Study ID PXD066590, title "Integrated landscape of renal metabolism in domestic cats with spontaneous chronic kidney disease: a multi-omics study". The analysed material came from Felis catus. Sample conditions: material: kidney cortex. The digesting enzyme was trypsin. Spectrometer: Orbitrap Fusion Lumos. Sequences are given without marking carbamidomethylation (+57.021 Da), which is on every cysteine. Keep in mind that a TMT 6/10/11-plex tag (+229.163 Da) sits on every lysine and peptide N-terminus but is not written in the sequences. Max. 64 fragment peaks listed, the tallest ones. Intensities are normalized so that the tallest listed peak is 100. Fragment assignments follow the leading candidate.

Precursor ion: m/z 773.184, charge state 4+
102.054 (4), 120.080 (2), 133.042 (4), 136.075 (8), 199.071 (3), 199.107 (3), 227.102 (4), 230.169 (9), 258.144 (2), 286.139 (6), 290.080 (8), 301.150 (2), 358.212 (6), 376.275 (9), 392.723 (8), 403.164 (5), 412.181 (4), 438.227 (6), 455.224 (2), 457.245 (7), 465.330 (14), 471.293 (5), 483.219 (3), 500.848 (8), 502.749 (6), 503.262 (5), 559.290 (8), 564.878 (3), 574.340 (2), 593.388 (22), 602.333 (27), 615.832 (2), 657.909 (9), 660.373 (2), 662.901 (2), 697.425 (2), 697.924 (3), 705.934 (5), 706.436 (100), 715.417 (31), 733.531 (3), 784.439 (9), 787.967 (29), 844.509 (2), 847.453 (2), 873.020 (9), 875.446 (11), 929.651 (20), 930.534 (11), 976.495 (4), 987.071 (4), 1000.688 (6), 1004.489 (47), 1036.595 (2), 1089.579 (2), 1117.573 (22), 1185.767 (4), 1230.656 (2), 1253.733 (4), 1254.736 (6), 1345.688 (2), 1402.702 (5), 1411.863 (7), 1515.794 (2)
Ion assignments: {"y1": 376.275, "y2": 733.531, "y4": 929.651, "y4++": 465.330, "y5": 1000.688, "y5++": 500.848, "y6++": 564.878, "y7": 1185.767, "y7++": 593.388, "y8++": 657.909, "y9": 1411.863, "y9++": 706.436, "y9+++": 471.293, "y10++": 787.967, "y11++": 844.509, "y12++": 873.020, "y13++": 930.534, "y14++": 987.071, "b3": 503.262, "b4": 602.333, "b5": 715.417, "b6": 875.446, "b7": 1004.489, "b8": 1117.573, "b9": 1230.656, "b10": 1345.688, "b11": 1402.702, "b12": 1515.794, "y9-H2O++": 697.425, "y9-NH3++": 697.924, "a4": 574.340, "a6": 847.453, "a7": 976.495, "a8": 1089.579, "internal-PE-CO": 199.107, "internal-PE": 227.102, "internal-GTV": 258.144, "internal-IN[Deamidated]G": 286.139, "internal-CE": 290.080, "internal-LCE": 403.164, "internal-PEGQ": 412.181, "internal-PEGQA": 483.219, "imm E": 102.054, "imm C(cam)": 133.042, "imm Y": 136.075, "cleaved tag": 230.169}
Plausible peptides:
#1 DGTVLCELIN[Deamidated]GLYPEGQAPVKK [99%]
Elemental formula: C130[13C]12H232N29[15N]3O41S; Calculated monoisotopic mass: 3088.7087 Da; Explained intensity: 86%; Backbone bonds with an ion: 18 of 21; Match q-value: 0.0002; Protein match: Transgelin (TAGLN2, A0ABI7XMM5); Protein positions: 126-147; Measured neutral mass: 3088.707 Da; Order not shown by the fragments: D1-T3, P19-V20